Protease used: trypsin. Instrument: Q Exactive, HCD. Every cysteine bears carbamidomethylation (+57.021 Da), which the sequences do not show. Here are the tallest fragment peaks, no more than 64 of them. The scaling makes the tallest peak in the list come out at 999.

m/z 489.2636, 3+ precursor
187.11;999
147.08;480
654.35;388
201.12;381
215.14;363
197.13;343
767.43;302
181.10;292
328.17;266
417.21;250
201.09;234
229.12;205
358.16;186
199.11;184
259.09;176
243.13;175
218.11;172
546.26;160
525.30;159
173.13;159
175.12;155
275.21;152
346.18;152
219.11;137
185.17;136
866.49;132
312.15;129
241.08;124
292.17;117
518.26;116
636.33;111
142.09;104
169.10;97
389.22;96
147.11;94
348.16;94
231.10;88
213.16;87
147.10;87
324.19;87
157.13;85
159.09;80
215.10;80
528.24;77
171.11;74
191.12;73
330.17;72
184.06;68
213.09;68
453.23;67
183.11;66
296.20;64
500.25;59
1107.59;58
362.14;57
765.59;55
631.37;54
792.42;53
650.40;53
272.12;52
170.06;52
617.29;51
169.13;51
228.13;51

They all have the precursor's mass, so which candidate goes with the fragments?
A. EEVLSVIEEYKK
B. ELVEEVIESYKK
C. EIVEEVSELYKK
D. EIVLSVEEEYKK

(B)

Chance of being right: 99%
Identified fragments: 654.35 is y5, 215.14 is a2, 767.43 is y6, 358.16 is internal VEE, 243.13 is b2, 525.30 is y4, 275.21 is y2, 866.49 is y7, 636.33 is y5-18, 147.11 is y1, 324.19 is b3-18, 453.23 is b4-18